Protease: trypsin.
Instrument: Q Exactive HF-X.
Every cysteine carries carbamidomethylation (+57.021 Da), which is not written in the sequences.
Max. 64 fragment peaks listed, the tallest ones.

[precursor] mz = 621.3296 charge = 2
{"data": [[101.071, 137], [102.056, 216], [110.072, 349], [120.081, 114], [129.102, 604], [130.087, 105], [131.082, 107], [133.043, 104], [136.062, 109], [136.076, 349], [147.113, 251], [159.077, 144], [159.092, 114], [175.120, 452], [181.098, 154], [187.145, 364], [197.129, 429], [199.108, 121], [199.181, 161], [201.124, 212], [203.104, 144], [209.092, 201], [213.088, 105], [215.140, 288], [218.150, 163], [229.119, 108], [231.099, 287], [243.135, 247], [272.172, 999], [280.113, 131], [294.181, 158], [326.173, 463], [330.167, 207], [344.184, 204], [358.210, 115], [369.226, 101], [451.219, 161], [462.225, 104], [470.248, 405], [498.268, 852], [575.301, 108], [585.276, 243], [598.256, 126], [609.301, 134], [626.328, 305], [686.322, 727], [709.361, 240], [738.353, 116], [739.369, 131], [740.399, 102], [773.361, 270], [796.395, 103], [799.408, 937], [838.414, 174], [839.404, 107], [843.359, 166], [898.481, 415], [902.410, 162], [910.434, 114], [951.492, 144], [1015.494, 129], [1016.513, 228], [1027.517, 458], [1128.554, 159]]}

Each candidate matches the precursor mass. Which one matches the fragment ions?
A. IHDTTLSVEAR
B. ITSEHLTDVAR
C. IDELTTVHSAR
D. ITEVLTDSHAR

The answer is ITEVLTDSHAR, option D. Compare the matched b and y ions: 2 for A, 4 for B, 4 for C and 9 for D.

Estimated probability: 0.99
Marked peaks: 175.120 [y(1)]; 470.248 [y(4)]; 585.276 [y(5)]; 686.322 [y(6)]; 799.408 [y(7)]; 898.481 [y(8)]; 1027.517 [y(9)]; 215.140 [b(2)]; 344.184 [b(3)]; 197.129 [b(2)-H2O]; 326.173 [b(3)-H2O]; 187.145 [a(2)]; 330.167 [int TEV]; 102.056 [immonium E]; 110.072 [immonium H]